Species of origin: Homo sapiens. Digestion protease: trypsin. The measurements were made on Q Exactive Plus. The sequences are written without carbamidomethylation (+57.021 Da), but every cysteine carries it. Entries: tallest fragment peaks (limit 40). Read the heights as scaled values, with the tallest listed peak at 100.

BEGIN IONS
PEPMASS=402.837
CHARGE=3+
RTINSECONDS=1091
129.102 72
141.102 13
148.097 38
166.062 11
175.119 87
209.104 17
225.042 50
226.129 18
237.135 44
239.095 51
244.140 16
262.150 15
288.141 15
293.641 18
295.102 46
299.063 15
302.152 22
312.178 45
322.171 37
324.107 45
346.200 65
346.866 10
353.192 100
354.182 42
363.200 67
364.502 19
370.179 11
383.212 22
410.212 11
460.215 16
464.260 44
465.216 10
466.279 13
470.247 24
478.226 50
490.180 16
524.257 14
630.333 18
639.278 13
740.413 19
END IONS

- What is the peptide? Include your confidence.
  VHNNS(ph)PDTSR (90%)

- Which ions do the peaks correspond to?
  175.119 [y1] | 237.135 [b2] | 244.140 [y2-18] | 262.150 [y2] | 288.141 [y5(2+)] | 363.200 [y3] | 370.179 [parent-98(3+)] | 460.215 [y4-18] | 465.216 [b4] | 478.226 [y4]

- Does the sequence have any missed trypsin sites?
  No missed sites.

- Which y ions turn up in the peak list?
  y1, y2, y3, y4 and y5.

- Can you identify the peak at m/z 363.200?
  m/z 363.200 is labelled y3, which refers to the last 3 residues (TSR), charge 1+.

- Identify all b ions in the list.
  b2 and b4.